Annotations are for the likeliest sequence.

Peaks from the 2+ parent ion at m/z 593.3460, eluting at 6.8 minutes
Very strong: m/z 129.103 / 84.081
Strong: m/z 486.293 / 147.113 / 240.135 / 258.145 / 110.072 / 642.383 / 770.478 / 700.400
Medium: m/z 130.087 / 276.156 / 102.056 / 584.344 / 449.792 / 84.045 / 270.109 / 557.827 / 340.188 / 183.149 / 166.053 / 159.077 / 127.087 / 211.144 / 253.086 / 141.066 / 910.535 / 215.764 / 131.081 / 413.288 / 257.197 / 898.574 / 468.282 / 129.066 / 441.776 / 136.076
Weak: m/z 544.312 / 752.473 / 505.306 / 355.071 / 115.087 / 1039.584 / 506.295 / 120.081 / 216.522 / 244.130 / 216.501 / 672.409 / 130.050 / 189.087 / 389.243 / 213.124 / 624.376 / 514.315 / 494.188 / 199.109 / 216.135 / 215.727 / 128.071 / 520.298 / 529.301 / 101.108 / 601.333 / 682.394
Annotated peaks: 147.11 y1 +K, 276.16 y2 +E, 389.24 y3 +L, 486.29 y4 +P, 642.38 y6 +GV, 770.48 y7 +K, 898.57 y8 +K, 449.79 y8 2+, 514.32 y9 2+ +E, 557.83 y10 2+ +S, 159.08 b2 +AS, 544.31 b5 +EKK, 601.33 b6 +G, 700.40 b7 +V, 910.54 b9 +PL, 1039.58 b10 +E, 520.30 b10 2+, 129.10 y1-H2O, 130.09 y1-NH3, 258.15 y2-H2O, 468.28 y4-H2O, 624.38 y6-H2O, 752.47 y7-H2O, 505.31 y9-H2O 2+, 141.07 b2-H2O, 270.11 b3-H2O, 682.39 b7-H2O, 131.08 a2, 672.41 a7, 584.34 parent-H2O 2+, 183.15 internal-PL-CO, 211.14 internal-PL, 257.20 internal-KK, 340.19 internal-PLE, 413.29 internal-KKGV, 84.05 immonium E-H2O, 84.08 immonium K-NH3, 101.11 immonium K, 102.06 immonium E
Matches:
- ASEKKGVPLEK, firm, 99%
PTMs: none; Molecular formula: C52H92N14O17; Calculated mass: 1184.6765 Da; Matched intensity: 78%; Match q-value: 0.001; Source protein: Uncharacterized protein (HERILL_LOCUS8358, A0A7R8URQ8); Position in protein: 17-27; Organism: Hermetia illucens; Stretches of unproven order: none

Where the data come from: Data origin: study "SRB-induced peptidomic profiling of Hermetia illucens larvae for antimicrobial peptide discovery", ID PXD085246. Sampled organism(s): Hermetia illucens. The peptides under study were measured in the absence of a protease digestion step. Tandem mass spectra were obtained on Q Exactive HF-X by means of HCD fragmentation.